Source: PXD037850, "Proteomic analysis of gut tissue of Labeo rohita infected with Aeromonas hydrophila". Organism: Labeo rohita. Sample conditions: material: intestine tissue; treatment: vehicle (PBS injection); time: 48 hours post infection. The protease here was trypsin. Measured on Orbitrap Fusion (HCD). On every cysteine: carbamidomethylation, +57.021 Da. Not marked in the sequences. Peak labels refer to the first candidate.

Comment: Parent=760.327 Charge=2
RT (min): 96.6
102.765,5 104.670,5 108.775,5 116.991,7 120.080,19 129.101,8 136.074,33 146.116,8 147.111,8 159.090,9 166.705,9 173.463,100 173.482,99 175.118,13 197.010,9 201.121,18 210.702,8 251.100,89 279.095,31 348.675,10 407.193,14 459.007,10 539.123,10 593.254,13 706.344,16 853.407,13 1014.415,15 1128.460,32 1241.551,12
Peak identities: imm F 120.080 | y1-H2O+ 129.101 | imm Y 136.074 | y1+ 147.111 | a2+ 251.100 | b2+ 279.095 | y3+ 407.193 | y5+ 593.254 | y6+ 706.344 | y7+ 853.407 | y9+ 1128.460 | y10+ 1241.551
Best hit: DYIDCFLGEMEK, almost certain
PTMs: only the fixed ones
Monoisotopic mass: 1518.6371 Da
Intensity explained: 46%
Measured neutral mass: 1518.639 Da